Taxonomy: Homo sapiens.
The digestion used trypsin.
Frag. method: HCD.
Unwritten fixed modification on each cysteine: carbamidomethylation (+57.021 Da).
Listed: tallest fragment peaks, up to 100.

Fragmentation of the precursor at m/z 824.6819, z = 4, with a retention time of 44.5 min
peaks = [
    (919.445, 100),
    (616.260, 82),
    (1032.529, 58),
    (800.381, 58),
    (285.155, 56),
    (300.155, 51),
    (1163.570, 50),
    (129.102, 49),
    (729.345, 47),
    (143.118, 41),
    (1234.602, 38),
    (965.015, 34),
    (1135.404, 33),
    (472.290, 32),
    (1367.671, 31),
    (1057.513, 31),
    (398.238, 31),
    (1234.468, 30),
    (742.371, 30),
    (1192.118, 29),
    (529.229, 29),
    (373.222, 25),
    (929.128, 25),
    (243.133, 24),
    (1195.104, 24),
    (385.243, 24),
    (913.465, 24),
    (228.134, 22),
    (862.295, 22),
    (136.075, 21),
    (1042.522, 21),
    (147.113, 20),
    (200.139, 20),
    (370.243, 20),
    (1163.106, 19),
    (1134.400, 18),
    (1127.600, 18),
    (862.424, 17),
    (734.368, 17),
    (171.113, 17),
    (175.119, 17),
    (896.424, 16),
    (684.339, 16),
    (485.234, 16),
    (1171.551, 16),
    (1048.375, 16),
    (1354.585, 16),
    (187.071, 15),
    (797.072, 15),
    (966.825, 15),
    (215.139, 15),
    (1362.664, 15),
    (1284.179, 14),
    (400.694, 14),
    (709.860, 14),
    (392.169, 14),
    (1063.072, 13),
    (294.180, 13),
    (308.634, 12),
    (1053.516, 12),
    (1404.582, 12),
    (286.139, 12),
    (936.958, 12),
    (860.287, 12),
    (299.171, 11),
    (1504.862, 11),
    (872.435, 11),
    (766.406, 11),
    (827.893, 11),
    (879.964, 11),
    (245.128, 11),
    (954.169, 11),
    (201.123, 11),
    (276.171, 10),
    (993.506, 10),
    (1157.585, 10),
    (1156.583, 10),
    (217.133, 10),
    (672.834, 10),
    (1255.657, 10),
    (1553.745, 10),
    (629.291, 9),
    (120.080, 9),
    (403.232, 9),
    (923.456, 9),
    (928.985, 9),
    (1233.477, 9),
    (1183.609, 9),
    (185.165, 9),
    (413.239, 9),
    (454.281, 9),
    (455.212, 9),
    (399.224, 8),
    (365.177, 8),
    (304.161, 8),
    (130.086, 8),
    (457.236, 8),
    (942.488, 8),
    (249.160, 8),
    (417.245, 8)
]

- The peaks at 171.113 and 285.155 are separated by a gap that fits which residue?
  Peak-to-peak difference 114.042; matches asparagine (N), residue mass 114.043.

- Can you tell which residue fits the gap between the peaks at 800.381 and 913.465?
  It works out to 113.084, which fits leucine or isoleucine (L/I) (residue mass 113.084).

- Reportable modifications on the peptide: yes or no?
  No, none.

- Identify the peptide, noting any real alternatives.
  AVNILPNRVVGSVGQHTGEPVEELALSHCGR
ID confidence: 99%
Lower-ranked matches: nothing close

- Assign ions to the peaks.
  616.260 y5+ | 800.381 y7+ | 285.155 b3+ | 729.345 y6+ | 143.118 a2+ | 965.015 b19++ | 1367.671 y12+ | 398.238 b4+ | 1192.118 b23++ | 529.229 y4+ | 929.128 y26+++ | 385.243 int(LALS) | 913.465 y8+ | 370.243 a4+ | 1127.600 b22++ | 171.113 b2+ | 175.119 y1+ | 896.424 y16++ | 684.339 y12++ | 1171.551 y10+ | 966.825 y27+++ | 1284.179 b25++ | 400.694 y7++ | 392.169 y3+ | 1063.072 b21++ | 308.634 y5++ | 1504.862 b15+ | 827.893 y15++ | 1553.745 y14+ | 1183.609 b23-NH3++ | 455.212 int(EPVE) | 365.177 y6++ | 457.236 y8++

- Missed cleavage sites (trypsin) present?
  Uncut after R8; total 1.

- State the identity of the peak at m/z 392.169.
  At m/z 392.169 the ion is y3+, which denotes the last 3 residues (CGR), charge 1+.

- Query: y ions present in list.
  y1, y3, y4, y5, y6, y7, y8, y10, y12, y14, y15, y16, y26 and y27.